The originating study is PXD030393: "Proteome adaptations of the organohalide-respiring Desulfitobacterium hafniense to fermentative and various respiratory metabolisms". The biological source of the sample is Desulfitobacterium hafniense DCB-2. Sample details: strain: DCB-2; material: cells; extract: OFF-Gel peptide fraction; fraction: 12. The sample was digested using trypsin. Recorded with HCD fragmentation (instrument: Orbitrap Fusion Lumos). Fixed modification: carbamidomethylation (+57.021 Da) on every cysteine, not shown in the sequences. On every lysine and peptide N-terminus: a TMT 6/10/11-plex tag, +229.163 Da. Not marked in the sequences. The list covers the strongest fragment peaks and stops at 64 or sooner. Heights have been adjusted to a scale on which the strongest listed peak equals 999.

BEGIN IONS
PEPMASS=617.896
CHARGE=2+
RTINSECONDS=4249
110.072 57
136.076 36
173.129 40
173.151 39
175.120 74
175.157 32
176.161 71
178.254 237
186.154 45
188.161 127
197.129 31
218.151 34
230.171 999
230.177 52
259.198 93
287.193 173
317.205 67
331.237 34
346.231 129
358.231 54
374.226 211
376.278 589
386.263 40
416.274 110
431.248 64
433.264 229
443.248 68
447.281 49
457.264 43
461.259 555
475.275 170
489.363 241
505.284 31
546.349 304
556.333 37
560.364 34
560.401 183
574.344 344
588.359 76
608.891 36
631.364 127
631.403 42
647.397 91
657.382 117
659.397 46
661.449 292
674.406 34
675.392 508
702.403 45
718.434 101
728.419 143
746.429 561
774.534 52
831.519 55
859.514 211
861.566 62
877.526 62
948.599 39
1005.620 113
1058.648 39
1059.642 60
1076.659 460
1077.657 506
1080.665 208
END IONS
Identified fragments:
376.278,y1
489.363,y2
560.401,y3
661.449,y4
774.534,y5
861.566,y6
948.599,y7
287.193,b1
374.226,b2
461.259,b3
574.344,b4
675.392,b5
746.429,b6
859.514,b7
443.248,b3-H2O
556.333,b4-H2O
657.382,b5-H2O
728.419,b6-H2O
259.198,a1
346.231,a2
433.264,a3
546.349,a4
647.397,a5
718.434,a6
831.519,a7
608.891,precursor-H2O++
230.171,intact tag
Rank 1: GSSITAIK (prob. 99%)
Modified residues: only the fixed ones
Elemental formula: C49[13C]8H101N11[15N]2O16
Calculated mass: 1233.7698 Da
Bonds covered: 7 of 7
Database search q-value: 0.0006
Protein match: Acetate kinase (ackA, B8FRT2)
Protein positions: 212-219
Organism: Desulfitobacterium hafniense
Residues the ladder does not order: none